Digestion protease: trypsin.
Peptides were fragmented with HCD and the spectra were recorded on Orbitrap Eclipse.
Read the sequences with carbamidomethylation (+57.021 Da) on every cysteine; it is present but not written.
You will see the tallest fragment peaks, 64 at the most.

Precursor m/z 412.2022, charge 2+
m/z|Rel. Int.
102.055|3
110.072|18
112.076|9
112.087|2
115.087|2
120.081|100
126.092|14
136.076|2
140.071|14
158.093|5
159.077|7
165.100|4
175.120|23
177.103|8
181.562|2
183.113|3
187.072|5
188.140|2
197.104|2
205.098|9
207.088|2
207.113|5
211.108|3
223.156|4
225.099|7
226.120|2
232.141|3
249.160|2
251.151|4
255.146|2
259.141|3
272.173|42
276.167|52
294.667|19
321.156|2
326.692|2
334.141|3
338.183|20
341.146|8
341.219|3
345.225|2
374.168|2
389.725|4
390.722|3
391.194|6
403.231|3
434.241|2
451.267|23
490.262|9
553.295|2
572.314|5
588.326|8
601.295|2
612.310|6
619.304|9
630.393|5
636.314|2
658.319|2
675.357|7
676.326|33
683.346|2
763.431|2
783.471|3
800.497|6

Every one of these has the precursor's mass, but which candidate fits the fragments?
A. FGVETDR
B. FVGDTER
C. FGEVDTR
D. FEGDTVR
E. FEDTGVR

Answer: C (FGEVDTR).

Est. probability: 99%
Assignments: 175.120 [y1], 276.167 [y2], 391.194 [y3], 490.262 [y4], 619.304 [y5], 676.326 [y6], 205.098 [b2], 334.141 [b3], 158.093 [y1-NH3], 259.141 [y2-NH3], 374.168 [y3-NH3], 601.295 [y5-H2O], 658.319 [y6-H2O], 177.103 [a2], 159.077 [int(GE-CO)], 187.072 [int(GE)], 102.055 [imm E], 112.087 [imm R-NH3], 120.081 [imm F]